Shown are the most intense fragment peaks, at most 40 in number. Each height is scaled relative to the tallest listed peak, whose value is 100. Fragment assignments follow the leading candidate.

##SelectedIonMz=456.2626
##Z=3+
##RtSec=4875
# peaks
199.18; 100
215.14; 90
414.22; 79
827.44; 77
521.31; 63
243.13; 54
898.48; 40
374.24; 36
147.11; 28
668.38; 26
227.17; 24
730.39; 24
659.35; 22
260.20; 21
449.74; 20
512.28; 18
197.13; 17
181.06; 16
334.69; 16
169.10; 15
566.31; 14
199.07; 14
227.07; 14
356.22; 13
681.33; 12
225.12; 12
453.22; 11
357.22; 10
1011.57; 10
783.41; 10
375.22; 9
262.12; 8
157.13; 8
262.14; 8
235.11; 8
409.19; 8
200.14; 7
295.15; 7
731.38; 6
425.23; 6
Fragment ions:
y1	147.11
y2	262.14
y3	375.22
y4	512.28
y5	659.35
y6	730.39
y7	827.44
y7(2+)	414.22
y8	898.48
y8(2+)	449.74
y9	1011.57
b2	227.17
b3	356.22
y3-H2O	357.22
a2	199.18
internal AP	169.10
internal IE-CO	215.14
internal IE-H2O	225.12
internal IE	243.13
internal PAFH	453.22
internal PAFHL	566.31
internal PAFHLD	681.33
Call: IIEIAPAFHLDK
Est. probability: 99%
Mass error: +0.2 ppm | Explained intensity: 70% | Bond coverage: 10 of 11 | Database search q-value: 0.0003 | Protein match: Pyruvate carboxylase (RvY_02023-1, A0A1D1UM40) | Location: 293-304 | Taxon: Ramazzottius varieornatus | Precursor neutral mass: 1365.766 Da | Residues the ladder does not order: none

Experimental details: The study covers Ramazzottius varieornatus and Hypsibius exemplaris. Sample conditions: material: storage cells; treatment: starved 48 h. The digest was prepared with trypsin. Fragment spectra were generated by HCD and measured on Orbitrap Exploris 480.